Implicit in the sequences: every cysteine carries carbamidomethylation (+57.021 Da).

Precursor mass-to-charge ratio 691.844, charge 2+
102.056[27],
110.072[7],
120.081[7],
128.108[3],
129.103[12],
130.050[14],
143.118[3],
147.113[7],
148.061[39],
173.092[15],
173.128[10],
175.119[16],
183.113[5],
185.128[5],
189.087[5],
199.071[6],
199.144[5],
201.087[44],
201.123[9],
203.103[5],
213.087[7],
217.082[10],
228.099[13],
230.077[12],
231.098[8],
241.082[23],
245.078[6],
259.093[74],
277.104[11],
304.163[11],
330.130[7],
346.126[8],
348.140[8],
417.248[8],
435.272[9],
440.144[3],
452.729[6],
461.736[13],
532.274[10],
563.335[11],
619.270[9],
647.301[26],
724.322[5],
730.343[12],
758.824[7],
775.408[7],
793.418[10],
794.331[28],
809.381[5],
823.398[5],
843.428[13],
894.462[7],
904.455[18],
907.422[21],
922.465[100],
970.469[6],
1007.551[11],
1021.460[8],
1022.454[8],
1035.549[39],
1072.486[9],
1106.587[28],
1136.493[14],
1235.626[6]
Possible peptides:
1. VVVHQETEIAEE | high
Share of listed intensity explained: 59%
Bonds covered: 8 of 11
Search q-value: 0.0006
Organism: Gallus gallus
Peak labels:
102.056[27] immonium E,
110.072[7] immonium H,
120.081[7] unknown,
128.108[3] unknown,
129.103[12] unknown,
130.050[14] y1-H2O,
143.118[3] unknown,
147.113[7] unknown,
148.061[39] y1,
173.092[15] internal AE-CO,
173.128[10] unknown,
175.119[16] unknown,
183.113[5] unknown,
185.128[5] internal IA,
189.087[5] unknown,
199.071[6] unknown,
199.144[5] b2,
201.087[44] internal AE,
201.123[9] unknown,
203.103[5] internal ET-CO,
213.087[7] internal ET-H2O,
217.082[10] unknown,
228.099[13] unknown,
230.077[12] unknown,
231.098[8] internal ET,
241.082[23] unknown,
245.078[6] unknown,
259.093[74] y2-H2O,
277.104[11] y2,
304.163[11] unknown,
330.130[7] y3-H2O,
346.126[8] unknown,
348.140[8] y3,
417.248[8] unknown,
435.272[9] b4,
440.144[3] unknown,
452.729[6] b8-H2O++,
461.736[13] b8++,
532.274[10] unknown,
563.335[11] b5,
619.270[9] unknown,
647.301[26] unknown,
724.322[5] unknown,
730.343[12] unknown,
758.824[7] unknown,
775.408[7] b7-H2O,
793.418[10] b7,
794.331[28] unknown,
809.381[5] unknown,
823.398[5] unknown,
843.428[13] unknown,
894.462[7] unknown,
904.455[18] b8-H2O,
907.422[21] unknown,
922.465[100] b8,
970.469[6] unknown,
1007.551[11] a9,
1021.460[8] unknown,
1022.454[8] unknown,
1035.549[39] b9,
1072.486[9] unknown,
1106.587[28] b10,
1136.493[14] unknown,
1235.626[6] b11

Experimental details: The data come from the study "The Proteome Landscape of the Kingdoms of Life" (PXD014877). Recorded for this sample: organism: Gallus gallus; fraction: high-pH fraction 7. The peptides come from proteins digested with trypsin. The mass spectrometer used was Q Exactive, with HCD as the fragmentation method.